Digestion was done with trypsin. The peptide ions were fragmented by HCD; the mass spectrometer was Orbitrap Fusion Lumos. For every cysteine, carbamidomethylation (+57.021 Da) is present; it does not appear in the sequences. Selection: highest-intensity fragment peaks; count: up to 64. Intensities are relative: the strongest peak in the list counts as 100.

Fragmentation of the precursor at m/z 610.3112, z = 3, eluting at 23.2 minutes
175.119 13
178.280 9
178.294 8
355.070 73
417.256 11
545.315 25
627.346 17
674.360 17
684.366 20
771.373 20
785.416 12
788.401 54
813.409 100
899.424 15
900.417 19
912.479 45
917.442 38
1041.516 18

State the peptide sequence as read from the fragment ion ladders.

The precursor m/z of 610.3112 at charge 3+ translates to a neutral mass of 1827.912 Da.

y-ion ladder, read starting at the C-terminus, from H2O plus a proton (19.018):
y1 175.119: +156.101 = R
y ion 417.256: +242.137 = possibly E + L/I, or K + N (order not shown)
y ion 545.315: +128.059 = Q
y ion 674.360: +129.045 = E
y ion 788.401: +114.041 = N
y ion 917.442: +129.041 = E
What remains between the final y ion and the whole peptide (MH+)? 911.48 = a gap (residues unknown)

Starting from a proton (1.007), the b series reads from the N-terminus:
b ion 627.346: +626.339 = a gap (residues unknown)
b ion 684.366: +57.020 = G
b ion 813.409: +129.043 = E
b ion 912.479: +99.070 = V
b ion 1041.516: +129.037 = E

Combined: (626.339 Da)GEVENEQ(242.137 Da)R. These steps give only the mass of each gap.

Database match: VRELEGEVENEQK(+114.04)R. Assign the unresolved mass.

VRELE accounts for the 626.339 gap (calc. 626.339).
K(+114.04) accounts for the 242.137 gap (calc. 242.138).
Its calculated mass is 1827.908 Da, and the precursor gives 1827.912.

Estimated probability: 99%
Fragment assignments:
y1+ +R 175.119
y2+ +K(+114.04) 417.256
y3+ +Q 545.315
y4+ +E 674.360
y5+ +N 788.401
y6+ +E 917.442
b5+ 627.346
b6+ +G 684.366
b7+ +E 813.409
b8+ +V 912.479
b9+ +E 1041.516
y5-NH3+ 771.373
y6-H2O+ 899.424
y6-NH3+ 900.417
a7+ 785.416